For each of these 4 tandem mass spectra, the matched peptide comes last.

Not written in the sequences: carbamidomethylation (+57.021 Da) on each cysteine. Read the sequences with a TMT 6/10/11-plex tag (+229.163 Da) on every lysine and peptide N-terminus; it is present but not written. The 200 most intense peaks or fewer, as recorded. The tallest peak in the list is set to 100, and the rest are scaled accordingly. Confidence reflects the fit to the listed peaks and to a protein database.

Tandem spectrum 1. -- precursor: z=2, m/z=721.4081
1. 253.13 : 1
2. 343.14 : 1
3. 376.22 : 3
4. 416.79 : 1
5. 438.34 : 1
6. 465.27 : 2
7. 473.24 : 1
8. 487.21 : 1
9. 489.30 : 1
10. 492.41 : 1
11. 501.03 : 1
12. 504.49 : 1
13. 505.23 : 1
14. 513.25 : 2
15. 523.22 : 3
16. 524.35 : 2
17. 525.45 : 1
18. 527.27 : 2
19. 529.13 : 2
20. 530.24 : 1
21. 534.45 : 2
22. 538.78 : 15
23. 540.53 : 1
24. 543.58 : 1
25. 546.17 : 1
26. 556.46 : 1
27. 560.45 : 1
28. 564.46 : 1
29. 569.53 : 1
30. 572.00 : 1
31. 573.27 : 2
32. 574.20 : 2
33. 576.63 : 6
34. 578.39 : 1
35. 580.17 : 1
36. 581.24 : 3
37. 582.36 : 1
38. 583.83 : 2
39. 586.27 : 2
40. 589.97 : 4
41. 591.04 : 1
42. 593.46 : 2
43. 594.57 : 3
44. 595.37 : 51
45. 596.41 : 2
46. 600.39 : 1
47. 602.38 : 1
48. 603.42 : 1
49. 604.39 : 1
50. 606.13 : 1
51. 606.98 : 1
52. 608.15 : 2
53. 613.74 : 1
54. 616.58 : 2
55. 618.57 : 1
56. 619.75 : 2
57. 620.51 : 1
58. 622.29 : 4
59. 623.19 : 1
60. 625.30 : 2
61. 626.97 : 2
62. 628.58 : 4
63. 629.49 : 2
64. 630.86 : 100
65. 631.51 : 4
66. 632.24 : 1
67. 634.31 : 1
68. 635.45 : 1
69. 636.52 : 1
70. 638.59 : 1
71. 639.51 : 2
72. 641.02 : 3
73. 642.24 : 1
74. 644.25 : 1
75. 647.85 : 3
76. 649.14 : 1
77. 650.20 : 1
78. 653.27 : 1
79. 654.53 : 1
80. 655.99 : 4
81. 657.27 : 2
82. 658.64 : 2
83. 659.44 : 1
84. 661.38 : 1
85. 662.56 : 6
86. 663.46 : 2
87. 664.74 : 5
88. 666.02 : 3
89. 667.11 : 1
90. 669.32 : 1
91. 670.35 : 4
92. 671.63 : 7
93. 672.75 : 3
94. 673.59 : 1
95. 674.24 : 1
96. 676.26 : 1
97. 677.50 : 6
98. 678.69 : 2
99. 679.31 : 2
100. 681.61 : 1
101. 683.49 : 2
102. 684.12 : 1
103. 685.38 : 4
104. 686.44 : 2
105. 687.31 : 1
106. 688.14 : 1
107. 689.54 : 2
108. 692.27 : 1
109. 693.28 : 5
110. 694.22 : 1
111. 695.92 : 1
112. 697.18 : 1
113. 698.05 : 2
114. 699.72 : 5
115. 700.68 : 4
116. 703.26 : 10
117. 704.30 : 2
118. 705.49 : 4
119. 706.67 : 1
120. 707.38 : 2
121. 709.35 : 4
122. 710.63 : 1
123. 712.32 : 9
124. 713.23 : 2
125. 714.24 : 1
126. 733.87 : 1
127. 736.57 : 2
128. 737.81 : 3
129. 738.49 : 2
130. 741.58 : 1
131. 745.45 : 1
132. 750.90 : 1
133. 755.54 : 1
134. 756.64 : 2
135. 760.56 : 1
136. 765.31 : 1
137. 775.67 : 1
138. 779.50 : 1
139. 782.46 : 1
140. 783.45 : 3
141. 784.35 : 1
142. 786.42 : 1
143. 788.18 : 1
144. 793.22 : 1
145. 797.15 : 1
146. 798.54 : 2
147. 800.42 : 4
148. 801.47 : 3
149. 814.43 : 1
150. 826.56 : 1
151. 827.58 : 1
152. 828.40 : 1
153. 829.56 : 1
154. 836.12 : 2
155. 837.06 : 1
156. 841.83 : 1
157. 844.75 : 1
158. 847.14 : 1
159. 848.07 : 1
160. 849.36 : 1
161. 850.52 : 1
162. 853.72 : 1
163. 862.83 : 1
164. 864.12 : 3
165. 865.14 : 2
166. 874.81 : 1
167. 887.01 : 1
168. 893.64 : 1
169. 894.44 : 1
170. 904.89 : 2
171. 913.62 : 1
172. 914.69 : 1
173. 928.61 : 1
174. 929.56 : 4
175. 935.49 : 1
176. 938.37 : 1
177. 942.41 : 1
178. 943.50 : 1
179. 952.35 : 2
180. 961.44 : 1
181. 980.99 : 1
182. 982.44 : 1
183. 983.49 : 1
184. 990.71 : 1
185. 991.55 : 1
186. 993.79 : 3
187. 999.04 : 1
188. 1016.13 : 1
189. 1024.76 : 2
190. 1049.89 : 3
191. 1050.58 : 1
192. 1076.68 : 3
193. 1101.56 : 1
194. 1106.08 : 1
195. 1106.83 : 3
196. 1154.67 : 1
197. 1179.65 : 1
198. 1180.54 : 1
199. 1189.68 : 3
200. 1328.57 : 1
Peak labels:
628.58,b4
629.49,b4 M+1
712.32,precursor-H2O²⁺
800.42,b6
801.47,b6 M+1
929.56,b7
1076.68,b8
1189.68,b9
Interpretation: LALTTAEFLAY
Conf.: probable
Calculated mass: 1440.8067 Da | Precursor error: -3.5 ppm | Matched intensity: 6% | Measured neutral mass: 1440.802 Da | Residues whose order the peaks leave open: L1-T4, T5-A6, A10-Y11

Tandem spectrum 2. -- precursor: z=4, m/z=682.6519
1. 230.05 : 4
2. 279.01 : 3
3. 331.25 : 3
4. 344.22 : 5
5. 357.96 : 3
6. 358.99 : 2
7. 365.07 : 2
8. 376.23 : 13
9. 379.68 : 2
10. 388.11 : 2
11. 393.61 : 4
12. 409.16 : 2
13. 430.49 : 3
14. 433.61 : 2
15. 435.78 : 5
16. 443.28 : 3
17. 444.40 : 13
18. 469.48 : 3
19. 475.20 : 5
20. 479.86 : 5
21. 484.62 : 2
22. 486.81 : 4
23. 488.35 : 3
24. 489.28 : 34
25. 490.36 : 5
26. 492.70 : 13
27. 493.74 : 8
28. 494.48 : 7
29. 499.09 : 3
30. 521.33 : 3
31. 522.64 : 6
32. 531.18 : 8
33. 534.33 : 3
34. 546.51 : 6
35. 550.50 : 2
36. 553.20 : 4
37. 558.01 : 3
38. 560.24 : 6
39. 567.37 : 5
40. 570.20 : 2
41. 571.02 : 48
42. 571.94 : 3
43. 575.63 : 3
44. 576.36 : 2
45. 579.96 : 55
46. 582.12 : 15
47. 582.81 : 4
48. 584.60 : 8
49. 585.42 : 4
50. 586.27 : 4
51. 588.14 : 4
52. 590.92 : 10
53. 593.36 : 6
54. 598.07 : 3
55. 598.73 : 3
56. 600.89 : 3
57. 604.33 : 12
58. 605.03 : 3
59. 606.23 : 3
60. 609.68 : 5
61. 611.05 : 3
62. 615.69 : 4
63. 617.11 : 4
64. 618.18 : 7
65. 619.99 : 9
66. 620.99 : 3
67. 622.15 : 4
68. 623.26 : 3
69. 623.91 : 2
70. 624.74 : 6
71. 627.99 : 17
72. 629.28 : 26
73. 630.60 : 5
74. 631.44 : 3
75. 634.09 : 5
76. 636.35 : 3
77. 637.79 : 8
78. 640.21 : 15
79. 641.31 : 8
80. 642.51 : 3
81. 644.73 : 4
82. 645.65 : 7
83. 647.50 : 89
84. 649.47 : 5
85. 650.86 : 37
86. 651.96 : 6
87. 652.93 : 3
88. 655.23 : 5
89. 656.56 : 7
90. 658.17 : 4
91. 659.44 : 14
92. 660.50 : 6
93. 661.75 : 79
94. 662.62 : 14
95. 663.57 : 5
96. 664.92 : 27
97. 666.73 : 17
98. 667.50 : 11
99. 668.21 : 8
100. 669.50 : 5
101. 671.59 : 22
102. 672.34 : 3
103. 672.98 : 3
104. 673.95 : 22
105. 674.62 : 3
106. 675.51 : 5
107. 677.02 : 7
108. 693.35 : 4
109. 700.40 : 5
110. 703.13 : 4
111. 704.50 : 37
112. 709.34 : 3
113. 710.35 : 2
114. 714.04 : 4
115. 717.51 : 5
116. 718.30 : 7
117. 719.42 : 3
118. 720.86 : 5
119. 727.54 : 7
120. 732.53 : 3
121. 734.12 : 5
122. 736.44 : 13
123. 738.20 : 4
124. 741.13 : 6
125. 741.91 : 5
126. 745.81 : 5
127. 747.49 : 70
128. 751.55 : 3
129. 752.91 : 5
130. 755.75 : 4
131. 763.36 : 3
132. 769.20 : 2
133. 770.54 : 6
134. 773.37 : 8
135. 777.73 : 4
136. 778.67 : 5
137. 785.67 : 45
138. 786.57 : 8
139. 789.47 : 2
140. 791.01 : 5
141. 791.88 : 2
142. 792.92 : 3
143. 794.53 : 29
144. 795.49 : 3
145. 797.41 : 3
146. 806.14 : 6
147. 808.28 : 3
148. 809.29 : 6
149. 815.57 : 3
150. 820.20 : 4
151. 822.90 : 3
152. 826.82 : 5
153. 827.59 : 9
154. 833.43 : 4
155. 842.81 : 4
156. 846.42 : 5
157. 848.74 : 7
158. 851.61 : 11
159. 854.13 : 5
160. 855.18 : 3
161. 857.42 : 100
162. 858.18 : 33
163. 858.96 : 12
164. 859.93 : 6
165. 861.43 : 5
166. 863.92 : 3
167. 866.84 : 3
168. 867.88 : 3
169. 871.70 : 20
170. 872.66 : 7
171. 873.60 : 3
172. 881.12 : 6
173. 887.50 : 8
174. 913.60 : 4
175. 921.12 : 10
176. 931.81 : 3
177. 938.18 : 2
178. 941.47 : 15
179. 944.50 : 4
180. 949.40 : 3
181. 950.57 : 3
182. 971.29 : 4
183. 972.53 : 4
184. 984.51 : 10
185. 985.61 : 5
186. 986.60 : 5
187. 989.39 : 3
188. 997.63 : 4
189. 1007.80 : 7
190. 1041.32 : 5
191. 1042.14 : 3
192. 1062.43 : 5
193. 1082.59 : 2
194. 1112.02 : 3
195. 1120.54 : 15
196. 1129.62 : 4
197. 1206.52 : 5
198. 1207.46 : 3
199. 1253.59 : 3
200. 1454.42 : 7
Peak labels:
376.23,y1
444.40,b4²⁺ or y6²⁺
489.28,y2
490.36,y2 M+1
492.70,y7²⁺
571.02,y8²⁺
579.96,b7²⁺
582.12,b12³⁺
604.33,y3
629.28,b8²⁺
717.51,y4
747.49,b17³⁺
785.67,y12²⁺
794.53,b11²⁺
871.70,y14²⁺
921.12,y15²⁺ or b13²⁺
984.51,y7
985.61,y7 M+1
986.60,b5
1120.54,b17²⁺
Interpretation: KQATVGDVNTDRPGLLDLK
Conf.: confident
Calculated mass: 2726.5899 Da | Precursor error: -4.2 ppm | Matched intensity: 26% | Measured neutral mass: 2726.578 Da | Residues whose order the peaks leave open: K1-V5, G6-D7, N9-D11, P13-L15

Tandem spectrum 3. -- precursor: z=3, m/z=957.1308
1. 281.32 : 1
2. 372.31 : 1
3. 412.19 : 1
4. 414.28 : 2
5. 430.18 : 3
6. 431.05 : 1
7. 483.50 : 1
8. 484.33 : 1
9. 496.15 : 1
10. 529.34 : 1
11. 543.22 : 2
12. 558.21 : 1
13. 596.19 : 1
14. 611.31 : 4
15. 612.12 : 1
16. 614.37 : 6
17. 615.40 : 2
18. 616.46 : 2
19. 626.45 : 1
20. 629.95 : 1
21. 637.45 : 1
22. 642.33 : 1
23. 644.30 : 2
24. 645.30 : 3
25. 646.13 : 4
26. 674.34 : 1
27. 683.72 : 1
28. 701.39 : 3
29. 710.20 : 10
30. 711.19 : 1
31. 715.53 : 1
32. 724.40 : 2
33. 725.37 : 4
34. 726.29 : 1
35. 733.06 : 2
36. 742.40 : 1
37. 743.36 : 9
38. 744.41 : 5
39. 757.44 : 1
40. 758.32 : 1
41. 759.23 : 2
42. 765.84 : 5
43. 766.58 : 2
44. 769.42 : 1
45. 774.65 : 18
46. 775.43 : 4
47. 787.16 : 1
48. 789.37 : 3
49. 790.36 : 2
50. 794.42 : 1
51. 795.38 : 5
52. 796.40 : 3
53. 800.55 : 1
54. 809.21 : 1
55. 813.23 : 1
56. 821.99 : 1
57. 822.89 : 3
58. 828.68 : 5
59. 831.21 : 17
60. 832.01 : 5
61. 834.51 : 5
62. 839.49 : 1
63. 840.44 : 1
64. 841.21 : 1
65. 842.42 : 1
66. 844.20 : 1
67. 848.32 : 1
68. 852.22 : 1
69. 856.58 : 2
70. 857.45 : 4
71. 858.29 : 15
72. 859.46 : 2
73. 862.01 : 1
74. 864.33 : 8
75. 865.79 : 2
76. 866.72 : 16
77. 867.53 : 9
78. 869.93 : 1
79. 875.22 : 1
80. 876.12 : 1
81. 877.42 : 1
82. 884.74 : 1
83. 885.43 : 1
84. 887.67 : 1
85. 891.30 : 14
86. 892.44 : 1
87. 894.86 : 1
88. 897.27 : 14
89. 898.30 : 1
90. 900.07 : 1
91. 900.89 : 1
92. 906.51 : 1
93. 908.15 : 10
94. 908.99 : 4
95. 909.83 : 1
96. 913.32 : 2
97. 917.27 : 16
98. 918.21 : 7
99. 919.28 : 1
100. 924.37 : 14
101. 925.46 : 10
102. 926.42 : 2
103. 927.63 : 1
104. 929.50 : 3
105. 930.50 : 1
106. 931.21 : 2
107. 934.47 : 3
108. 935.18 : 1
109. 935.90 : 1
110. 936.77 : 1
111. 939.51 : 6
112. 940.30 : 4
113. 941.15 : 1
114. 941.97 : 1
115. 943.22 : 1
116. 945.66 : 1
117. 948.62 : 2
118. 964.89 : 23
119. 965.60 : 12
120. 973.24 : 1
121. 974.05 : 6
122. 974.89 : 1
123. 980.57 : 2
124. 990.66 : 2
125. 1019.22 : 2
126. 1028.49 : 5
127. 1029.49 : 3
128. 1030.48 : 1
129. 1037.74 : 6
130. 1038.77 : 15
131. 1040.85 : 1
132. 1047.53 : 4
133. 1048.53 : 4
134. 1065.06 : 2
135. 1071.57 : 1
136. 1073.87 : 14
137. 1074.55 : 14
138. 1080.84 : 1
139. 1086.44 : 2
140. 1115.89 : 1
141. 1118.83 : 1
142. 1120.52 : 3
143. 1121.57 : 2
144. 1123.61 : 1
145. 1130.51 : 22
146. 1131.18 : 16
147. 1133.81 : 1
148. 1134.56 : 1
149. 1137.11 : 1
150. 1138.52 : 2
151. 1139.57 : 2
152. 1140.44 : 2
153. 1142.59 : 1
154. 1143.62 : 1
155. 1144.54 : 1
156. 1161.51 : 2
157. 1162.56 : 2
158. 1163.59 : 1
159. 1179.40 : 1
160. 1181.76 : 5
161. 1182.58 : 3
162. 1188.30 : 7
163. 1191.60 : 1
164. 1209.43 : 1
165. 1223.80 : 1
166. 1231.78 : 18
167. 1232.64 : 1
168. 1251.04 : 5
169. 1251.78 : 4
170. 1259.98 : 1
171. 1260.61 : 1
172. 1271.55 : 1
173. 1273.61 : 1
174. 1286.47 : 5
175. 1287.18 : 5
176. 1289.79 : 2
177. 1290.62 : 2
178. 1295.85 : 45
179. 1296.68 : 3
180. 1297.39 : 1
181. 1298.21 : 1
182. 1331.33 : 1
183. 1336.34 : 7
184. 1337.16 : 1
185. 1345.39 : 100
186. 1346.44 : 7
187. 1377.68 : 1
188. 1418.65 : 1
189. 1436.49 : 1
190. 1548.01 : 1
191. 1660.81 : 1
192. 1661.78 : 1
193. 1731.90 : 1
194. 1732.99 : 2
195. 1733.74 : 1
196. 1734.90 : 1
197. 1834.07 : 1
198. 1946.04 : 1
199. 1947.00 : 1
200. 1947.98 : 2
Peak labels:
611.31,y6
612.12,y6 M+1
774.65,b11²⁺
789.37,b5
795.38,y8
796.40,y8 M+1
831.21,b12²⁺
857.45,b13-H2O²⁺
866.72,b13²⁺
908.15,b14-H2O²⁺
917.27,b14²⁺
924.37,y9
925.46,y9 M+1
964.89,b15-H2O²⁺ or b15-NH3²⁺
1047.53,b7
1073.87,b17²⁺
1120.52,y11-H2O
1121.57,y11-H2O M+1
1130.51,b18²⁺
1138.52,y11
1161.51,b8
1289.79,b9
1290.62,b9 M+1
Interpretation: LADLM[Oxidation]EENQEELATIEALDSGAVY
Conf.: probable
Calculated mass: 2868.3789 Da | Precursor error: -2.9 ppm | Matched intensity: 24% | Measured neutral mass: 2868.371 Da | Residues whose order the peaks leave open: L1-M5, D19-Y24

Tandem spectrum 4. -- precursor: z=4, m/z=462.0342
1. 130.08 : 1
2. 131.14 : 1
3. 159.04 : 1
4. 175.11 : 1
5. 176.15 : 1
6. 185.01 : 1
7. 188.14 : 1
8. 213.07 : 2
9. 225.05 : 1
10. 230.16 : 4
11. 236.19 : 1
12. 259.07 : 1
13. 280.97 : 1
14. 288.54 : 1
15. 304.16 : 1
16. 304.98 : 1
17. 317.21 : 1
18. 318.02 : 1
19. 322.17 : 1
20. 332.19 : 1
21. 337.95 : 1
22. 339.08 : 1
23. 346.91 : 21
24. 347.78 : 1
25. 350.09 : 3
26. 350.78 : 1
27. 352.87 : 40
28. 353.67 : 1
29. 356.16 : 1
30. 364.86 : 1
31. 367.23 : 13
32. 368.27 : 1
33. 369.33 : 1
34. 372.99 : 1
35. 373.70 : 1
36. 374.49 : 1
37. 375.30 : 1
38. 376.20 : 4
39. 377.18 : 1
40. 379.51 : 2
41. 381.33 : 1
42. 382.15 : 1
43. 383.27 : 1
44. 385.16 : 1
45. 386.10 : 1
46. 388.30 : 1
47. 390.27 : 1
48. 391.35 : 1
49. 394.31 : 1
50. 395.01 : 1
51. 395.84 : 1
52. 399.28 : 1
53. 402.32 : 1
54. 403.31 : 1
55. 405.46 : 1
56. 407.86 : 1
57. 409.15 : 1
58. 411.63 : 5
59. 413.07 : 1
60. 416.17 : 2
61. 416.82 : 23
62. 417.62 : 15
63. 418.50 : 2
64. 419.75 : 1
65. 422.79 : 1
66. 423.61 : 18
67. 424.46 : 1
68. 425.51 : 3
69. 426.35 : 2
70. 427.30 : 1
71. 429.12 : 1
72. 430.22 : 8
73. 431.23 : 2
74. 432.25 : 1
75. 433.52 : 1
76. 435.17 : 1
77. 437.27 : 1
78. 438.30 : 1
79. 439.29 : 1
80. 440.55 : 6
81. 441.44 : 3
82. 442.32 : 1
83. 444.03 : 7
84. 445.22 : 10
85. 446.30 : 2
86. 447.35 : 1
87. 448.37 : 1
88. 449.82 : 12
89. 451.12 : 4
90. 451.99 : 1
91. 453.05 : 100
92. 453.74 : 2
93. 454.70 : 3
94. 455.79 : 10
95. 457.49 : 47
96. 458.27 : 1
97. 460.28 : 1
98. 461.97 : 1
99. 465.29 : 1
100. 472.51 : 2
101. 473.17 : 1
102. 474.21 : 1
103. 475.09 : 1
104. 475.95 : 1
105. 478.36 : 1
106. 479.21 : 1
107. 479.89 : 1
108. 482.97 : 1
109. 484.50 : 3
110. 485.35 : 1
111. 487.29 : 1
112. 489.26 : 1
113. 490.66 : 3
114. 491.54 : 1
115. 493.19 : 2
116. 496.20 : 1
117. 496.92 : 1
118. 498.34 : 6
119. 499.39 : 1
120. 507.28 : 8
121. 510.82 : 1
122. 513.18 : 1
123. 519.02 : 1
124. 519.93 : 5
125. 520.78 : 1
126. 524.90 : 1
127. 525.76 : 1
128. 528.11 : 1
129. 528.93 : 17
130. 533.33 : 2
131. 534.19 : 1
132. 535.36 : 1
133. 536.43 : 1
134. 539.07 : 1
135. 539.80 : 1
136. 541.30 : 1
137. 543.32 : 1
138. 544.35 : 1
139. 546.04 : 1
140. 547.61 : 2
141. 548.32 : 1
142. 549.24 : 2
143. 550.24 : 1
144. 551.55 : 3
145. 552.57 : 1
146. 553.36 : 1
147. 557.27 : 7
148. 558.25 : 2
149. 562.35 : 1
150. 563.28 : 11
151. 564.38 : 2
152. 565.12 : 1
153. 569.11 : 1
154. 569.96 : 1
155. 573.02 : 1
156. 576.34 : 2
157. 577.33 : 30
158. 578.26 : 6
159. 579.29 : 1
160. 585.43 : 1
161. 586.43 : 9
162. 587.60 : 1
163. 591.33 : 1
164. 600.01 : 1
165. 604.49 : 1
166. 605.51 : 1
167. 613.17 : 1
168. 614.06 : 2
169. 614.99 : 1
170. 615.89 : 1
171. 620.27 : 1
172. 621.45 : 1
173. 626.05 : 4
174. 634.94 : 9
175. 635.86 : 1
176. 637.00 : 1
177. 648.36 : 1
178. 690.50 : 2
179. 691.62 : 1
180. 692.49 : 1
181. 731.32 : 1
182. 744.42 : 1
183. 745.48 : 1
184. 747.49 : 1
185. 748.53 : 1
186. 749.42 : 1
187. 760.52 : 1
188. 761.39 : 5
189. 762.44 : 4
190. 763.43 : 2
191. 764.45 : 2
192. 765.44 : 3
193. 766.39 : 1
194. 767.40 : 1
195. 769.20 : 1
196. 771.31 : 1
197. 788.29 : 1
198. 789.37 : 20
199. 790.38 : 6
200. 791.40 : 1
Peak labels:
352.87,y5³⁺
367.23,y2²⁺
376.20,y1
377.18,y1 M+1
416.82,y3²⁺
423.61,y7³⁺
430.22,b2
431.23,b2 M+1
457.49,precursor-H2O⁴⁺
507.28,b7²⁺
528.93,y5²⁺
577.33,b3
578.26,b3 M+1
586.43,y6²⁺
634.94,y7²⁺
789.37,b5
790.38,b5 M+1
Interpretation: SLFPDHSVKK
Conf.: confident
Calculated mass: 1844.1129 Da | Precursor error: -2.8 ppm | Matched intensity: 40% | Protein: Regucalcin (Rgn, Q03336) | Measured neutral mass: 1844.108 Da | Residues whose order the peaks leave open: S1-L2, H6-S7

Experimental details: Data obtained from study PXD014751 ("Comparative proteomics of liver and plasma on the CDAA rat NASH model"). Species sampled: Rattus norvegicus. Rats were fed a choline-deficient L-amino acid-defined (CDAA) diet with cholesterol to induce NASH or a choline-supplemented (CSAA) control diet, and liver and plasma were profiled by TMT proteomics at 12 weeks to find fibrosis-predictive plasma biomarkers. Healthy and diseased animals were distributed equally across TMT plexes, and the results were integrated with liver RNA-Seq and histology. Sample conditions: strain: Han Wistar (RjHan:WI); time: 12 weeks on diet; diet: CDAA and CSAA animals mixed in one TMT plex. Proteolytic enzyme: trypsin. The peptide ions were fragmented by CID; the mass spectrometer was Orbitrap Fusion Lumos. Fragments were measured at unit resolution, so match them within 0.5 m/z.